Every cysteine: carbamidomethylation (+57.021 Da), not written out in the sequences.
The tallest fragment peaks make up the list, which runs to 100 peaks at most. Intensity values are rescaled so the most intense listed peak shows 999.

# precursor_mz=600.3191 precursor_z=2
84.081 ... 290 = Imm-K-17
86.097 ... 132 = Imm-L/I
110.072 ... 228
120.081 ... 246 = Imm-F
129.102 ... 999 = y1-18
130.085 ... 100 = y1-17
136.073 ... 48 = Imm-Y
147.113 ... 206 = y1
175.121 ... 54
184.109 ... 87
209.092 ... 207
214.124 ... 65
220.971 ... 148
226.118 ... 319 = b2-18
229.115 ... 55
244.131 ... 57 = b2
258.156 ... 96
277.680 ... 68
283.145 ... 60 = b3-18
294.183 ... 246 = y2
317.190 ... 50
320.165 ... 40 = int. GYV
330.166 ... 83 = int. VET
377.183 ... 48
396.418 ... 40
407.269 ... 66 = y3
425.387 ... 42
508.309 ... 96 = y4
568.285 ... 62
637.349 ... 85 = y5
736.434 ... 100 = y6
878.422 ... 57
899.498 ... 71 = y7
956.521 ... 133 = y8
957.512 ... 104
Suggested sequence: DKGYVETLFK
Probability correct: 0.99
Molecular formula: C56H86N12O17
Monoisotopic mass: 1198.6234 Da
Precursor mass error: +0.2 ppm
Matched intensity: 71%
Precursor neutral mass: 1198.624 Da
Stretches of unproven order: D1-K2

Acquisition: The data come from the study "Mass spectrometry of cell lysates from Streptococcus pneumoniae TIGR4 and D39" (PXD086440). Species listed for the study: Streptococcus pneumoniae TIGR4 and Streptococcus pneumoniae D39. Conditions of this sample: strain: TIGR4; genotype: wild type; material: cell lysate; extract: size-exclusion fractions 4-5, >10 kDa, SDS-PAGE band. Proteins were proteolysed with trypsin. For these measurements the instrument was Q Exactive HF.